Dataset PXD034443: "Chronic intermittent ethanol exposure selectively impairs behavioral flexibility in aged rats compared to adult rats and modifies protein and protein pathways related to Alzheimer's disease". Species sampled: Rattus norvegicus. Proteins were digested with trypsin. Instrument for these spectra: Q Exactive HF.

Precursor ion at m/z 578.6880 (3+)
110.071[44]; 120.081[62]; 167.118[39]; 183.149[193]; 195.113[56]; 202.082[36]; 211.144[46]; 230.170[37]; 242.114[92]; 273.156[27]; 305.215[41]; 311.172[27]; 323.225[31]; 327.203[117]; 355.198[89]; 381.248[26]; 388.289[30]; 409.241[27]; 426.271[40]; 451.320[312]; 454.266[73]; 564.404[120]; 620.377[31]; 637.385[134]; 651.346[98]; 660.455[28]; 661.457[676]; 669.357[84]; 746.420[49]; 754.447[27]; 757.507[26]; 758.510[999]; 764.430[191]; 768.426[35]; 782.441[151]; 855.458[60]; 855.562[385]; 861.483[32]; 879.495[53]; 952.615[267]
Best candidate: SGPIVGGTLPPPPIK(+304.21) (99%)
PTMs: a TMTpro tag on K15
Chemical formula: C75[13C]7H137N17[15N]2O21
Monoisotopic mass: 1733.0412 Da
Share of listed intensity explained: 86%
Order not shown by the fragments: S1-P3, G6-T8
Annotated peaks: y4 758.51 | y3 661.46 | y5 855.56 | y1 451.32 | y6 952.62 | PI-CO internal 183.15 | b9-H2O 764.43 | b9 782.44 | y2 564.40 | a4 327.20 | b8-H2O 651.35 | b3 242.11 | b4 355.20 | b8 669.36 | b5 454.27 | PP internal 195.11 | b10 879.50 | PI internal 211.14 | cleaved tag 305.22 | a5 426.27 | PP-CO internal 167.12 | b10-H2O 861.48 | a9 754.45 | TLPP internal 409.24